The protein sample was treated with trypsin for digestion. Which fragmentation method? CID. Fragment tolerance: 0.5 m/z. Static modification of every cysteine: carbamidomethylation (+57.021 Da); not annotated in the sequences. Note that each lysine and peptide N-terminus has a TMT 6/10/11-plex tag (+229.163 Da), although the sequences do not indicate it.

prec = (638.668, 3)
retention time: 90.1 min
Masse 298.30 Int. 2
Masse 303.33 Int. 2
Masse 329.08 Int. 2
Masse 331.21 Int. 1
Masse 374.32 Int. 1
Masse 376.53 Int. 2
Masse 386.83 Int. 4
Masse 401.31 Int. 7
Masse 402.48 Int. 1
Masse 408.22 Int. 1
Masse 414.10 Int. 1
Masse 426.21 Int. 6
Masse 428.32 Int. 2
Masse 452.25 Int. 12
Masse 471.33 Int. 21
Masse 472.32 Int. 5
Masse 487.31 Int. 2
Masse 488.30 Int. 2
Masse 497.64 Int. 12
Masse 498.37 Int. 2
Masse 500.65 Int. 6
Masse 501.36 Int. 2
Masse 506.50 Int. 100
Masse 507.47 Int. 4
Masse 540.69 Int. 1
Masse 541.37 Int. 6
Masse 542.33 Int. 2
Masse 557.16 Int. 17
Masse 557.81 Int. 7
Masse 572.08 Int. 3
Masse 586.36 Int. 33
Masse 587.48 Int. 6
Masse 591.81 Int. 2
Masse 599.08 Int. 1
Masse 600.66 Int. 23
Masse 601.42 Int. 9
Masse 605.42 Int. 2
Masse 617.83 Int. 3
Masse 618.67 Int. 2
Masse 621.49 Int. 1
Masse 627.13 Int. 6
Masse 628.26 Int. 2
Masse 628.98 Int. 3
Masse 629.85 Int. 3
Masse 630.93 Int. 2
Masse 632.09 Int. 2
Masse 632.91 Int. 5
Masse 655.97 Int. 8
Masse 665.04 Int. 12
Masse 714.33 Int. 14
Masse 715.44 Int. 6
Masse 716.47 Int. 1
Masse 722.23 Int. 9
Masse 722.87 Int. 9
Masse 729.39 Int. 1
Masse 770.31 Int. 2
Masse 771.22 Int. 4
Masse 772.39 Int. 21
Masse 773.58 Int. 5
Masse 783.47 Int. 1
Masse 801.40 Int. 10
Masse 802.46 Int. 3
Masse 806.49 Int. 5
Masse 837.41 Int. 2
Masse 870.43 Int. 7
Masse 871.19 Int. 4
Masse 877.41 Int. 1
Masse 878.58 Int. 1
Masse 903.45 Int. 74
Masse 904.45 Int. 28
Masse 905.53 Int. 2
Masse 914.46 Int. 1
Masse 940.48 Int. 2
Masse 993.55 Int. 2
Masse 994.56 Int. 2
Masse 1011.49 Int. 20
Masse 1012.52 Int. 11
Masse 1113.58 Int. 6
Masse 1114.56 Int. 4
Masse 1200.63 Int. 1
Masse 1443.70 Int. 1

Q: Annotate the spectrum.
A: y4 471.33, y6 714.33, y7 801.40, y7++ 401.31, y8 914.46, y9 1011.49, y9++ 506.50, b2 428.32, b5 715.44, b6 772.39, b7 903.45, b7++ 452.25, b9 1113.58, b9++ 557.16, b10 1200.63, b12 1443.70, b12++ 722.23, b14++ 806.49, b15++ 870.43, a3 501.36, y9-NH3++ or y9-H2O++ 497.64, b4 or y5 586.36, y11++ or b10++ 600.66, b11++ or y12++ 665.04, y4 13C 472.32, b5 13C 716.47, b6 13C 773.58, y7 13C 802.46, b7 13C 904.45, y9 13C 1012.52, b9 13C 1114.56

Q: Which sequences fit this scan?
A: VVTGEGMPLSQDPAQR
Est. probability: 0.99

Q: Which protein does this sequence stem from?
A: DnaJ homolog subfamily B member 13 (DNAJB13, A0A671X4B6), residues 269 to 284.

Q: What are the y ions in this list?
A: y4, y6, y7, y8 and y9.

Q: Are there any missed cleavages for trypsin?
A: Zero missed sites.

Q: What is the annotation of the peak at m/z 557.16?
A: m/z 557.16 is labelled b9++, which refers to the first 9 residues (VVTGEGMPL), charge 2+.